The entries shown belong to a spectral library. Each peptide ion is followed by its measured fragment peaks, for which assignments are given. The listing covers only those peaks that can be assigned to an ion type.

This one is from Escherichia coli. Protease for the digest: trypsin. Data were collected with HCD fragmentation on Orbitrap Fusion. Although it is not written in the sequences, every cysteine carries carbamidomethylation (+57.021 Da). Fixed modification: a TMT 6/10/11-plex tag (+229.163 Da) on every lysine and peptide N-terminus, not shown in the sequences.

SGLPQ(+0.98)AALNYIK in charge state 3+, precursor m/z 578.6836
> [136.075 26] Imm-Y
> [227.102 13] internal PQ(+0.98)
> [250.118 13] internal NY-CO
> [278.115 4] internal NY
> [298.139 11] internal PQ(+0.98)A
> [374.229 6] b2
> [376.281 100] y1
> [459.318 11] a3
> [487.313 70] b3
> [489.365 69] y2
> [572.680 6] parent-H2O^3
> [652.428 23] y3
> [685.414 6] a5
> [713.408 59] b5
> [749.444 9] y4-NH3
> [756.450 8] a6
> [766.471 37] y4
> [784.445 41] b6
> [827.488 6] a7
> [855.482 64] b7
> [862.531 5] y5-NH3
> [879.557 8] y5
> [968.566 6] b8
> [1082.610 7] b9
Posterior probability: 99%

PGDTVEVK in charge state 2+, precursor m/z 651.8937
> [376.282 50] y1
> [384.251 7] b2
> [475.350 39] y2
> [499.277 100] b3
> [572.330 3] a4
> [586.381 4] y3-H2O
> [600.325 21] b4
> [604.393 31] y3
> [642.888 19] parent-H2O^2
> [671.398 12] a5
> [699.393 20] b5
> [703.461 14] y4
> [786.497 3] y5-H2O
> [800.440 9] a6
> [804.509 64] y5
> [828.435 49] b6
> [899.509 4] a7
> [919.535 6] y6
> [927.504 24] b7
> [976.556 13] y7
Posterior probability: 99%

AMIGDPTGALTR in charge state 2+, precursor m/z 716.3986
> [158.092 19] y1-NH3
> [171.113 7] internal IG
> [175.119 100] y1
> [181.097 14] internal PT-H2O
> [199.108 8] internal PT
> [215.139 9] internal LT
> [238.118 13] internal PTG-H2O
> [242.149 4] internal GAL
> [256.129 11] internal PTG
> [259.140 42] y2-NH3
> [276.166 15] y2
> [327.166 37] internal PTGA
> [343.197 8] internal TGAL
> [372.224 16] y3-NH3
> [389.250 10] y3
> [440.250 18] internal PTGAL
> [460.287 8] y4
> [500.282 6] y5-NH3
> [517.309 17] y5
> [541.298 7] internal PTGALT
> [602.359 40] b4
> [618.356 7] y6
> [697.399 37] y7-H2O
> [698.383 46] y7-NH3
> [707.391 27] parent-H2O^2
> [812.424 7] y8-H2O
> [813.411 9] y8-NH3
> [830.435 14] y8
> [887.457 54] y9
> [915.485 14] b7
> [972.507 30] b8
> [1000.540 44] y10
> [1015.549 15] a9
> [1043.544 62] b9
> [1128.635 5] a10
> [1131.580 64] y11
> [1156.628 19] b10
> [1257.670 9] b11
Posterior probability: 99%

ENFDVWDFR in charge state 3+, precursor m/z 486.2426
> [120.080 39] Imm-F
> [158.092 6] y1-NH3
> [159.091 29] Imm-W
> [175.118 15] y1
> [230.168 2] cleaved tag
> [235.107 6] internal FD-CO
> [263.102 6] internal FD
> [302.113 3] internal WD
> [303.637 12] y4-NH3^2
> [305.160 11] y2-NH3
> [322.187 100] y2
> [437.214 22] y3
> [592.334 14] a3
> [603.302 2] b3-NH3
> [606.266 4] y4-NH3
> [620.330 17] b3
> [623.293 29] y4
> [718.329 6] b4-NH3
> [722.360 12] y5
> [735.356 72] b4
> [806.428 2] a5
> [834.424 3] b5
> [837.387 7] y6
Posterior probability: 99%